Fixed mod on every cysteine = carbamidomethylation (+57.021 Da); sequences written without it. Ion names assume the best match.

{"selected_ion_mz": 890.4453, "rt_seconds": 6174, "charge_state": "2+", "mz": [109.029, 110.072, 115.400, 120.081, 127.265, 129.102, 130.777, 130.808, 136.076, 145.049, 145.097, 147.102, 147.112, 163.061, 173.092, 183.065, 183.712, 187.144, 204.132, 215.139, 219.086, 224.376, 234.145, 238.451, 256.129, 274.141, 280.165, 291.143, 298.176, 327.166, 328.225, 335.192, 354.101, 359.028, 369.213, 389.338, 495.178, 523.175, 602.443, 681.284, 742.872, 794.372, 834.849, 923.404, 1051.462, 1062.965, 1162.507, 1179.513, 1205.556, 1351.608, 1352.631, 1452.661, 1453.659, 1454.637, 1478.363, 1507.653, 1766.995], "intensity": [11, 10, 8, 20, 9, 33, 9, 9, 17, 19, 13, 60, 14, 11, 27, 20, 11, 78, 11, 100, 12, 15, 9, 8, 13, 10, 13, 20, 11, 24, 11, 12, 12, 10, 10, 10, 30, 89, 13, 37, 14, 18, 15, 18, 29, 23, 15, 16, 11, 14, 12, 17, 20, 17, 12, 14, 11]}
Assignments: 147.11: y1 | 335.19: y3 | 681.28: y6 | 794.37: y7 | 923.40: y8 | 1051.46: y9 | 1179.51: y10 | 1351.61: y12 | 1452.66: y13 | 215.14: b2 | 328.23: b3 | 129.10: y1-18 | 1162.51: y10-17 | 187.14: a2 | 256.13: int. TTA-18 | 274.14: int. TTA | 1453.66: y13 iso1
Peptide call: TLLTTAQQELGECSTK
How sure: 0.99
Precursor mass error: +2.3 ppm
Matched intensity: 40%
Backbone bonds with an ion: 10 of 15
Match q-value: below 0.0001
Observed mass: 1778.876 Da
Residues whose order the peaks leave open: T1-L2, T5-A6, G11-C13, S14-T15

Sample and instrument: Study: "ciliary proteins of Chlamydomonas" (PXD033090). Sample: Chlamydomonas reinhardtii. Sample conditions: strain: 21gr (CC-1690, mt+); genotype: wild type; material: cilia. Digestion of the proteins employed trypsin. Which instrument and fragmentation? Q Exactive HF and HCD.